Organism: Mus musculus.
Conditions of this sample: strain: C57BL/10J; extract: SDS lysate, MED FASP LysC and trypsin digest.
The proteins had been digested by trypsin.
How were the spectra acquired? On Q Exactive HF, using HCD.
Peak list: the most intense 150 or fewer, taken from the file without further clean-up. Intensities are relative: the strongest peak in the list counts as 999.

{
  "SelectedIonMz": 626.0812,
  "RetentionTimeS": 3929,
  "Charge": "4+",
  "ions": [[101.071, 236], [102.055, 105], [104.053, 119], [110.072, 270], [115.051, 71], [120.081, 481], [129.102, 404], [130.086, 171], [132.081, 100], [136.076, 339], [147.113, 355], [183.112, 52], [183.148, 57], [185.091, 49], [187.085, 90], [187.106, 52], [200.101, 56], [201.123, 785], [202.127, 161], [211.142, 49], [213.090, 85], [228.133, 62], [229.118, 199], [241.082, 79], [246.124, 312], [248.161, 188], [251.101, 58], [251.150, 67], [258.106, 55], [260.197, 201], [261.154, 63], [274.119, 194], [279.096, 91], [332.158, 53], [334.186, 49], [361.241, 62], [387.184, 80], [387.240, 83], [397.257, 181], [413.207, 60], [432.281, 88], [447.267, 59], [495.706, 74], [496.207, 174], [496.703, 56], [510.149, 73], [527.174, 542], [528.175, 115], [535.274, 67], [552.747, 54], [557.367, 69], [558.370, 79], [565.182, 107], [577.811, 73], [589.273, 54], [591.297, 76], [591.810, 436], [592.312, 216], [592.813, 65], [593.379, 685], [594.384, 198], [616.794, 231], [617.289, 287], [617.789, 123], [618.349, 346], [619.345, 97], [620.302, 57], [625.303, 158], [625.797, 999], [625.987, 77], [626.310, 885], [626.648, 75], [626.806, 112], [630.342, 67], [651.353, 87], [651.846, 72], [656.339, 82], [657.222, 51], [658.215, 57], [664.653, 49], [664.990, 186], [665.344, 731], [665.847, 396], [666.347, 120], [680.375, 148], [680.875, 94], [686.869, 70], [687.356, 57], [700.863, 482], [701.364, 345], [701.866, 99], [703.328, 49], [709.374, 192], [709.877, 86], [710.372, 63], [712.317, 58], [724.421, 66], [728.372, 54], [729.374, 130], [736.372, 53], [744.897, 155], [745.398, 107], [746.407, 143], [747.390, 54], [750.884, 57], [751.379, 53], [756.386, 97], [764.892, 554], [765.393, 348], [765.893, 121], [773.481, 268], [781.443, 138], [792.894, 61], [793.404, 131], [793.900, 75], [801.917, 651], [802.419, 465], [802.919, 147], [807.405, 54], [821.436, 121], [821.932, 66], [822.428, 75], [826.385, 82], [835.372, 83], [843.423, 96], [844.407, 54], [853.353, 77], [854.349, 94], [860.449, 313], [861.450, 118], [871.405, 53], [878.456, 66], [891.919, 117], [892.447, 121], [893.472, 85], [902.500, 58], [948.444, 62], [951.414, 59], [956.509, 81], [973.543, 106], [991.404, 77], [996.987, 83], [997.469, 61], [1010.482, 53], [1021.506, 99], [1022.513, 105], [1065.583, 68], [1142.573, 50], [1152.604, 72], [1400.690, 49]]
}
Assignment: KEEPSPSRSALFAQLNQGEAITK
ID confidence: confident, 99%
Runners-up: none found
Elemental formula: C108H177N31O37
Monoisotopic mass: 2500.2922 Da
Precursor mass error: +1.4 ppm
Explained intensity: 35%
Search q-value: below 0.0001
Species: Mus musculus
Precursor neutral mass: 2500.296 Da
Peaks accounted for: 101.07 [immonium Q], 102.06 [immonium E], 120.08 [immonium F], 129.10 [y1-H2O], 130.09 [y1-NH3], 147.11 [y1], 185.09 [b3-H2O++], 248.16 [y2], 361.24 [y3], 387.18 [b3], 432.28 [y4], 535.27 [b10++], 577.81 [y11-H2O++], 591.81 [b11++], 592.31 [b11++ M+1], 592.81 [b11++ M+2], 618.35 [y6], 651.35 [y12-H2O++], 651.85 [y12-NH3++], 656.34 [b12-H2O++], 665.34 [b12++], 665.85 [b12++ M+1], 666.35 [b12++ M+2], 700.86 [b13++], 701.36 [b13++ M+1], 701.87 [b13++ M+2], 729.37 [y7-NH3], 746.41 [y7], 756.39 [b14-NH3++], 764.89 [b14++], 765.39 [b14++ M+1], 765.89 [b14++ M+2], 821.44 [b15++], 821.93 [b15++ M+1], 822.43 [b15++ M+2], 843.42 [y8-NH3], 860.45 [y8], 861.45 [y8 M+1], 878.46 [b16++], 956.51 [y9-NH3], 973.54 [y9]